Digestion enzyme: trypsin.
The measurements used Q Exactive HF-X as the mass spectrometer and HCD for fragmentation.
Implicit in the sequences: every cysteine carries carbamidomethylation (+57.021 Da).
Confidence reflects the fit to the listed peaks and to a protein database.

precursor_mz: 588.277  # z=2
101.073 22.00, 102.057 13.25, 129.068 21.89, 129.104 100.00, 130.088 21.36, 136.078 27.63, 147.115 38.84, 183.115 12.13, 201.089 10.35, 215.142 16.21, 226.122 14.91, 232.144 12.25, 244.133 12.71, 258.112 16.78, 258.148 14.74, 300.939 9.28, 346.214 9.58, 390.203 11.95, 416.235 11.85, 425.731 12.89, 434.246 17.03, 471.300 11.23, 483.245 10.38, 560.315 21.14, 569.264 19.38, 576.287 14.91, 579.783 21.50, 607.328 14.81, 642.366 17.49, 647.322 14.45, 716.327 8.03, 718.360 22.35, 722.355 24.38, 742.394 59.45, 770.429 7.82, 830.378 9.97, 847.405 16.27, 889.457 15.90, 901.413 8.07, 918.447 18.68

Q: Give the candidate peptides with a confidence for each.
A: GAEAEAAWNEK
Match confidence: 99%
Other candidates: none

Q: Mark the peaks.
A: a2 at 101.073; E immonium at 102.057; b2 at 129.068; y1-H2O at 129.104; y1-NH3 at 130.088; y1 at 147.115; b3 at 258.112; y2-H2O at 258.148; y3 at 390.203; y4 at 576.287; y5 at 647.322; y6 at 718.360; y7-NH3 at 830.378; y7 at 847.405; y8-NH3 at 901.413; y8 at 918.447

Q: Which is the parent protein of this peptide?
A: Transketolase (tkt, A0AAW9JZU0, Carnobacterium maltaromaticum), residues 303 to 313.

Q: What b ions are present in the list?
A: b2 and b3.

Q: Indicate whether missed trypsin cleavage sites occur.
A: It has none.

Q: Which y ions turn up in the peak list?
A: y1, y3, y4, y5, y6, y7 and y8.